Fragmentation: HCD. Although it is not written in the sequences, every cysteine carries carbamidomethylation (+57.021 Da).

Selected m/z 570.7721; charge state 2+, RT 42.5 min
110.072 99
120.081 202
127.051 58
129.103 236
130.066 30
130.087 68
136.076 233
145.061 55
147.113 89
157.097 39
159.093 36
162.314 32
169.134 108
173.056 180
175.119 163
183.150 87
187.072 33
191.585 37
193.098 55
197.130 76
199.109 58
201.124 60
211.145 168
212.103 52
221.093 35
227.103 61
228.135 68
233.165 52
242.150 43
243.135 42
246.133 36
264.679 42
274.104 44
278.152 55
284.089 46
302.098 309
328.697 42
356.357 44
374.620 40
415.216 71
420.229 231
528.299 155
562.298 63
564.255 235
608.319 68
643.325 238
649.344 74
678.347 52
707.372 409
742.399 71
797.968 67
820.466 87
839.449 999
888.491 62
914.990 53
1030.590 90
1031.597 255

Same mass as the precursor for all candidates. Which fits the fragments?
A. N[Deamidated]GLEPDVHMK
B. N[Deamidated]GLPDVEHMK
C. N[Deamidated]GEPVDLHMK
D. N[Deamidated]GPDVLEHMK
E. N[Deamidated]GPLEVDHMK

Answer C: N[Deamidated]GEPVDLHMK. Matches among the b and y ions: 4 for A, 5 for B, 10 for C, 4 for D and 4 for E.

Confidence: high
Ions assigned:
147.113	y1+
278.152	y2+
415.216	y3+
528.299	y4+
643.325	y5+
742.399	y6+
839.449	y7+
420.229	y7++
173.056	b2+
302.098	b3+
129.103	y1-H2O+
130.087	y1-NH3+
284.089	b3-H2O+
145.061	a2+
274.104	a3+
169.134	internal PV-CO
187.072	internal GE
197.130	internal PV
199.109	internal EP-CO
227.103	internal EP
562.298	internal PVDLH
110.072	Imm-H